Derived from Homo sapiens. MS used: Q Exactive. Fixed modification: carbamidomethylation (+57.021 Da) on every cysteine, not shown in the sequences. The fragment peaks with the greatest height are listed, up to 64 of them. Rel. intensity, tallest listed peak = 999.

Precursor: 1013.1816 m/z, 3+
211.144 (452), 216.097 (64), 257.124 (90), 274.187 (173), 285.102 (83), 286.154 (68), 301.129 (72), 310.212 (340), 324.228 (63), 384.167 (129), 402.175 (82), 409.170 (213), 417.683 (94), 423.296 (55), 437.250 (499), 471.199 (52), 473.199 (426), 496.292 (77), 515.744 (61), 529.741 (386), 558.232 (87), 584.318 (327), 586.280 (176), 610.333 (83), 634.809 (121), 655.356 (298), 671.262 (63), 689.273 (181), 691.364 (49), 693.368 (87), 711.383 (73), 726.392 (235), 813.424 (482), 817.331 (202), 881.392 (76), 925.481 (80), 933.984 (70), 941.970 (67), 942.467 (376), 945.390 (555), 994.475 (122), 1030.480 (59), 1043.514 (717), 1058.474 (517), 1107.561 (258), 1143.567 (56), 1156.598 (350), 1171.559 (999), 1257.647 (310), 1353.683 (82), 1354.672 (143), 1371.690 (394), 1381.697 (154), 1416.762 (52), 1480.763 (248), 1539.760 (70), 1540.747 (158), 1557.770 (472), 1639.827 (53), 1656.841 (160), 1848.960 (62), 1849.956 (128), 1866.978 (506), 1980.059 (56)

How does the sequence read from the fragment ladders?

The precursor appears at m/z 1013.1816 with charge 3+; its neutral mass is 3036.523 Da.

Starting from water plus a proton (19.018), the y series reads from the C-terminus:
y2 274.187: +255.169 = a gap that fits R + V (order open)
y3 437.250: +163.063 = Y
y4 584.318: +147.068 = F
y5 655.356: +71.038 = A
y6 726.392: +71.036 = A
y7 813.424: +87.032 = S
y8 942.467: +129.043 = E
y9 1043.514: +101.047 = T
y10 1156.598: +113.084 = L/I
y11 1257.647: +101.049 = T
y12 1371.690: +114.043 = N
y13 1557.770: +186.080 = W
y14 1656.841: +99.071 = V
y16 1866.978: +210.137 = a gap that fits L/I + P (order open)
y17 1980.059: +113.081 = L/I
The whole peptide (MH+) lies 1057.47 above the last y ion, matching an unread stretch

Here is the b series, read from the N-terminus and starting from a proton (1.007):
b2 285.102: +284.095 = a gap that fits H + M(+15.99) (order open)
b3 384.167: +99.065 = V
b4 471.199: +87.032 = S
b5 558.232: +87.033 = S
b6 689.273: +131.041 = M
b7 817.331: +128.058 = Q
b8 945.390: +128.059 = Q
b9 1058.474: +113.084 = L/I
b10 1171.559: +113.085 = L/I
b12 1381.697: +210.138 = a gap that fits L/I + P (order open)
b13 1480.763: +99.066 = V

Partial sequence: <gap 284.095>VSSMQQLL<gap 210.138>VWNTLTESAAFY<gap 255.169>. Any L could be I.

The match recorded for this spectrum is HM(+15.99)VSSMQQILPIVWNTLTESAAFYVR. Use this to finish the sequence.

- HM(+15.99): calculated 284.094, observed 284.095
- PI: calculated 210.137, observed 210.138
- VR: calculated 255.170, observed 255.169
Its calculated mass is 3036.520 Da, and the precursor gives 3036.523.

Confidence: 99%
Fragment assignments:
1171.559: b10
1043.514: y9
945.390: b8
1058.474: b9
1866.978: y16
437.250: y3
813.424: y7
1557.770: y13
211.144: int. LP
473.199: b8^2+
1371.690: y12
529.741: b9^2+
942.467: y8
1156.598: y10
310.212: int. PIV
584.318: y4
1257.647: y11
655.356: y5
1107.561: b10-CH4SO
1480.763: b13
726.392: y6
409.170: b7^2+
817.331: b7
689.273: b6
586.280: b10^2+
274.187: y2
1656.841: y14
1540.747: y13-NH3
1381.697: b12
1354.672: y12-NH3
384.167: b3
1849.956: y16-NH3
994.475: b9-CH4SO
634.809: b11^2+
257.124: int. QQ
558.232: b5
610.333: int. PIVWN
285.102: b2
1353.683: y12-H2O
402.175: int. WNT
925.481: y16-NH3^2+
496.292: int. PIVW
881.392: b8-CH4SO
711.383: int. PIVWNT
301.129: int. WN
1539.760: y13-H2O
933.984: y16^2+
286.154: int. VW
216.097: int. NT
671.262: b6-H2O
324.228: int. ILP
1848.960: y16-H2O
1030.480: a9
1980.059: y17
1143.567: a10
423.296: int. LPIV
1416.762: b13-CH4SO
471.199: b4